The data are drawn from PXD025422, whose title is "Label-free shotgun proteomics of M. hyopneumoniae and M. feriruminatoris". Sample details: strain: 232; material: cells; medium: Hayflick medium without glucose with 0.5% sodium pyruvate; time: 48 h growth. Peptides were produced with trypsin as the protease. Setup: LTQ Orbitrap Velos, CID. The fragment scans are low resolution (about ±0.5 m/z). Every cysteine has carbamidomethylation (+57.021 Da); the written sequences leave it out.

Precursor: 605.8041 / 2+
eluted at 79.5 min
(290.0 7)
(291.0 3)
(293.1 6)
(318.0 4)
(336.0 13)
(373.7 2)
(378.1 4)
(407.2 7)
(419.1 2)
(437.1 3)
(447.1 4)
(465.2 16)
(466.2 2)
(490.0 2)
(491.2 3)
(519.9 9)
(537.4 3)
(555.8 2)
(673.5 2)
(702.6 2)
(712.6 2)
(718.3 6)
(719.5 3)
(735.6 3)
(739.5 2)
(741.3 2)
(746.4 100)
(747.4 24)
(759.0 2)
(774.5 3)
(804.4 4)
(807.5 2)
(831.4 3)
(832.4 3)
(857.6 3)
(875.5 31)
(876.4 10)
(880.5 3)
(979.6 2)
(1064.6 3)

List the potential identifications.
DGYEPEIFLK
Reliability: high

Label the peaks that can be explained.
318.0 b3-H2O+, 336.0 b3+, 373.7 y6++, 407.2 y3+, 437.1 a4+, 447.1 b4-H2O+, 465.2 b4+, 466.2 b4+ M+1, 519.9 y8++, 746.4 y6+, 747.4 y6+ M+1, 804.4 b7+, 875.5 y7+, 876.4 y7+ M+1, 1064.6 b9+

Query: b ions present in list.
b3, b4, b7 and b9.

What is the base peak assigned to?
m/z: 746.4 | Ion: y6+ | Description: the last 6 residues (PEIFLK), charge 1+

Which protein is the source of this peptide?
RAP domain-containing protein (mhp067, Q601Y4, Mesomycoplasma hyopneumoniae), residues 665 to 674.

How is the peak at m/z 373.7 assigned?
The ion observed at m/z 373.7 is y6++. It represents the last 6 residues (PEIFLK), charge 2+.